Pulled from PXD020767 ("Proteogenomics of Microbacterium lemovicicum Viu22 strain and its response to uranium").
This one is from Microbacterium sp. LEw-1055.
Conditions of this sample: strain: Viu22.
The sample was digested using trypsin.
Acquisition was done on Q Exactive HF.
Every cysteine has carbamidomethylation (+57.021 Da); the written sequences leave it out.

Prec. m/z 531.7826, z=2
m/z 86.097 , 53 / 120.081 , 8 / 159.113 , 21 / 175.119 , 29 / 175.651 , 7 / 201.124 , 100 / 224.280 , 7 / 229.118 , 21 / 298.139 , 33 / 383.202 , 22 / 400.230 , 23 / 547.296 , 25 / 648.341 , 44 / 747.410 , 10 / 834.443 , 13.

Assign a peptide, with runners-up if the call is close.
DLSVTFPQR (99%)

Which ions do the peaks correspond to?
86.097 immonium L/I, 120.081 immonium F, 175.119 y1, 201.124 a2, 229.118 b2, 298.139 b3-H2O, 383.202 y3-NH3, 400.230 y3, 547.296 y4, 648.341 y5, 747.410 y6, 834.443 y7

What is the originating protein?
Oligopeptide ABC transporter ATP-binding protein OppF (oppD, A0A4Y3QLQ8, Microbacterium testaceum), residues 23 to 31 (not unique: other genes encoding it, 1).